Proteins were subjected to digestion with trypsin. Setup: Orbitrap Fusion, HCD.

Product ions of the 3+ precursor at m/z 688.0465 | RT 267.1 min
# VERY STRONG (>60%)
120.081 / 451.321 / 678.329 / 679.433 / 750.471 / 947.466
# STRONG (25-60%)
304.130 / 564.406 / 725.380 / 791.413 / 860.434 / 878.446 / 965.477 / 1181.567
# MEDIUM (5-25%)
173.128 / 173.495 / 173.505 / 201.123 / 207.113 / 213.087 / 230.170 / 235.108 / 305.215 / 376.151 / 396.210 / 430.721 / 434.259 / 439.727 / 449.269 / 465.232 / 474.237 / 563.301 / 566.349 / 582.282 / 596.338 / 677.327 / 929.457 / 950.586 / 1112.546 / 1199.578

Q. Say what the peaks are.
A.
  451.32 y(1) +K[+304.2071]
  564.41 y(2) +L
  679.43 y(3) +D
  750.47 y(4) +A
  950.59 y(6) +SI
  434.26 b(1) +[+304.2071]-E
  563.30 b(2) +E
  678.33 b(3) +D
  791.41 b(4) +L
  878.45 b(5) +S
  965.48 b(6) +S
  1112.55 b(7) +F
  1199.58 b(8) +S
  860.43 b(5)-H2O
  947.47 b(6)-H2O
  1181.57 b(8)-H2O
  173.13 int. LS-CO
  201.12 int. LS
  207.11 int. SF-CO
  235.11 int. SF
  120.08 immonium F
  305.22 tag ion

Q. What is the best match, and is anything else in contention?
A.
1. [+304.2071]-EEDLSSFSIADLK[+304.2071], 0.99

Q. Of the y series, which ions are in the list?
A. y1, y2, y3, y4 and y6.

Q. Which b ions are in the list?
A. b1, b2, b3, b4, b5, b6, b7 and b8.

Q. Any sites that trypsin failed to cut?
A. Zero missed sites.